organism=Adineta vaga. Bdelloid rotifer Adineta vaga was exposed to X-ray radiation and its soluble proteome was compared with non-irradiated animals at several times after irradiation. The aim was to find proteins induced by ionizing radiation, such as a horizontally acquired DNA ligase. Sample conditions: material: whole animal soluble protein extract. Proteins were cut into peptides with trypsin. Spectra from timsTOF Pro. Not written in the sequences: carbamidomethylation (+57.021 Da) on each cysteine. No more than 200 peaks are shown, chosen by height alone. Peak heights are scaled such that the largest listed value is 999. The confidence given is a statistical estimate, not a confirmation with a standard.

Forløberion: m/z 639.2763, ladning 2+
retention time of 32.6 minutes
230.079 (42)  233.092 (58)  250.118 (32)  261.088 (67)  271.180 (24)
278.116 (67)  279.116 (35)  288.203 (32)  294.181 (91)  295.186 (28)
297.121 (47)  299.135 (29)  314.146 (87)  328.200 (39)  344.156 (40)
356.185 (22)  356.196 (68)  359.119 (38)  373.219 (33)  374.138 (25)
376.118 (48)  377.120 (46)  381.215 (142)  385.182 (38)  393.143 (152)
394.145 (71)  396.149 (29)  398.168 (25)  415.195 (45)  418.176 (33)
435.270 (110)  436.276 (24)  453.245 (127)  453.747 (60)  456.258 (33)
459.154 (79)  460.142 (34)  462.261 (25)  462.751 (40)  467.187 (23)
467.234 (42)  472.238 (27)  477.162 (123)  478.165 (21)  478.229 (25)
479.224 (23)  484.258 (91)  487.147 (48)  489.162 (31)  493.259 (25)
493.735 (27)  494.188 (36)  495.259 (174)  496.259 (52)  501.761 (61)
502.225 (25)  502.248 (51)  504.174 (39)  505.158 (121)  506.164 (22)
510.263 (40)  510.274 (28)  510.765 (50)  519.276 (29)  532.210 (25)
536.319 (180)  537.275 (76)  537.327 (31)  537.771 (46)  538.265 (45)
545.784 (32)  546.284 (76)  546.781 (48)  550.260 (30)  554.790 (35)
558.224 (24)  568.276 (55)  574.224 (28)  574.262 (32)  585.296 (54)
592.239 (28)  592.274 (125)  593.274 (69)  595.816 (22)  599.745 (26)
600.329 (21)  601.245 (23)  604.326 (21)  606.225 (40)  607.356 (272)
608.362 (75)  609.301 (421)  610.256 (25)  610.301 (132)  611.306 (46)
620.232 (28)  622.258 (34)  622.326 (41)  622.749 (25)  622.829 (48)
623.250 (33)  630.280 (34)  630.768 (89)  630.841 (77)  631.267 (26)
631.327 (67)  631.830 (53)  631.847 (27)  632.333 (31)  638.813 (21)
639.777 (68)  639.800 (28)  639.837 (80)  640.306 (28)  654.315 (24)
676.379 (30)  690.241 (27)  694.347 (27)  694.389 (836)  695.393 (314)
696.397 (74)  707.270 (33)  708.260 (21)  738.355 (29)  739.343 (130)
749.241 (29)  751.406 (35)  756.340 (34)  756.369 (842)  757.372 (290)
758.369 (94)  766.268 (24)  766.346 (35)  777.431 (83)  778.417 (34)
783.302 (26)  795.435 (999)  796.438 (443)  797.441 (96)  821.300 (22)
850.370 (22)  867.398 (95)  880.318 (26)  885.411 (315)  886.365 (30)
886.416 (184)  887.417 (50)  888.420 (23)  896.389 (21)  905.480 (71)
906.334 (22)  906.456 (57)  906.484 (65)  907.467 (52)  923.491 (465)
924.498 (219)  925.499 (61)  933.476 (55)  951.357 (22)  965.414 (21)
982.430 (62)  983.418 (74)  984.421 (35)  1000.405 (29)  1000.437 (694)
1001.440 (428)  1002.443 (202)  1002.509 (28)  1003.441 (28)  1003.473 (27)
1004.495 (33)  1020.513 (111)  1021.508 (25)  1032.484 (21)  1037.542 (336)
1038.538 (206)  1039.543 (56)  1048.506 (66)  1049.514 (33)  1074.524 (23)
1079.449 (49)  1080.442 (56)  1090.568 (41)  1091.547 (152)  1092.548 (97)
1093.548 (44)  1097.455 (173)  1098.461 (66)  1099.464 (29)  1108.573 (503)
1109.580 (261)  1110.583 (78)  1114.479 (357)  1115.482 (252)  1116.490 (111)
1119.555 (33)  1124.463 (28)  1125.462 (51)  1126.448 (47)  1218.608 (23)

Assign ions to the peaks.
294.18 y2 +FK, 381.22 y3 +S, 495.26 y4 +N, 609.30 y5 +N, 756.37 y6 +F, 885.41 y7 +E, 1000.44 y8 +D, 1114.48 y9 +N, 278.12 b2 +YN, 393.14 b3 +D, 783.30 b6 +EFN, 478.23 y4-NH3, 592.27 y5-NH3, 738.36 y6-H2O, 739.34 y6-NH3, 867.40 y7-H2O, 982.43 y8-H2O, 983.42 y8-NH3, 1097.46 y9-NH3, 261.09 b2-NH3, 376.12 b3-NH3, 504.17 b4-H2O, 505.16 b4-NH3, 766.27 b6-NH3, 880.32 b7-NH3, 250.12 a2, 630.28 precursor-H2O²⁺, 630.77 precursor-NH3²⁺, 359.12 int(NDE), 295.19 y2 M+1, 394.15 b3 M+1, 496.26 y4 M+1, 506.16 b4-NH3 M+1, 593.27 y5-NH3 M+1, 610.30 y5 M+1, 611.31 y5 M+2, 631.27 precursor-NH3²⁺ M+1, 757.37 y6 M+1, 758.37 y6 M+2, 886.42 y7 M+1, 887.42 y7 M+2, 888.42 y7 M+3, 984.42 y8-NH3 M+1, 1001.44 y8 M+1, 1002.44 y8 M+2, 1003.44 y8 M+3, 1098.46 y9-NH3 M+1, 1099.46 y9-NH3 M+2, 1115.48 y9 M+1, 1116.49 y9 M+2

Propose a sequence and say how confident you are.
YNDEFNNSFK
Certainty: near certain

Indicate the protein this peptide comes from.
Acetohydroxy-acid reductoisomerase (EDS130_LOCUS11220, A0A814BP59, Adineta ricciae), residues 288 to 297 (shared; other genes: 21).

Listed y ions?
y2, y3, y4, y5, y6, y7, y8 and y9.